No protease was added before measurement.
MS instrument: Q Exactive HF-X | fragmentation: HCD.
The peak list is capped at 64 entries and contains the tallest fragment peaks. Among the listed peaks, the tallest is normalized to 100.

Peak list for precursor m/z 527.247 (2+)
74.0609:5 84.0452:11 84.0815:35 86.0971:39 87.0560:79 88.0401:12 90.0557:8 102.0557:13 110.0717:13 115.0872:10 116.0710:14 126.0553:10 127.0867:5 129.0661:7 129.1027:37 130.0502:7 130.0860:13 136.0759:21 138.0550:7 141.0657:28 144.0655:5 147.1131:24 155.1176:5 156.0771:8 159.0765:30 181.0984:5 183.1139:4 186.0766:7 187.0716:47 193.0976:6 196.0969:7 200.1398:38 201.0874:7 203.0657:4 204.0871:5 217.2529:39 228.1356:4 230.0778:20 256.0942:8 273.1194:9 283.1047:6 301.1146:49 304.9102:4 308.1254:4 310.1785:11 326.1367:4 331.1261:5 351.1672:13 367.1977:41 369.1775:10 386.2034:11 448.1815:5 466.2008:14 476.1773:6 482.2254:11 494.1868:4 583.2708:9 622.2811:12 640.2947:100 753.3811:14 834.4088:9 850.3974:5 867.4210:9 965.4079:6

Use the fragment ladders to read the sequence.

A precursor at m/z 527.247 with charge 2+ means a neutral mass of 1052.479 Da.

The y ions, taken from the C-terminus, build up from water plus a proton (19.018):
y1 147.1131: +128.0953 = K
y2 310.1785: +163.0654 = Y
y3 367.1977: +57.0192 = G
y4 482.2254: +115.0277 = D
y5 583.2708: +101.0454 = T
y6 640.2947: +57.0239 = G
y7 753.3811: +113.0864 = L/I
y8 867.4210: +114.0399 = N
Step from the last y ion to MH+: 186.07 = a gap that may be W, or A + D, or E + G (this step gives no order)

b ladder from the N-terminus, baseline proton = 1.007:
b ion 187.0716: +186.0643 = a gap that may be W, or A + D, or E + G (this step gives no order)
b ion 301.1146: +114.0430 = N

The steps fix <gap 186.0643>NLGTDGYK, where a mass stands for residues that they leave open. L is written for L/I.

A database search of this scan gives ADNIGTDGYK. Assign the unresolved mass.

186.0643 Da is AD, whose residues add up to 186.064.
Peptide mass: 1052.477 Da (calculated).

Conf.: 99%
Peak labels: 147.1131: y(1), 310.1785: y(2), 367.1977: y(3), 482.2254: y(4), 583.2708: y(5), 640.2947: y(6), 753.3811: y(7), 867.4210: y(8), 187.0716: b(2), 301.1146: b(3), 129.1027: y(1)-18, 130.0860: y(1)-17, 622.2811: y(6)-18, 850.3974: y(8)-17, 283.1047: b(3)-18, 159.0765: a(2), 273.1194: a(3), 200.1398: int(NI-28), 228.1356: int(NI), 230.0778: int(DN), 331.1261: int(GTDG), 386.2034: int(NIGT), 74.0609: imm T, 84.0815: imm K-17, 86.0971: imm L/I, 87.0560: imm N, 88.0401: imm D, 136.0759: imm Y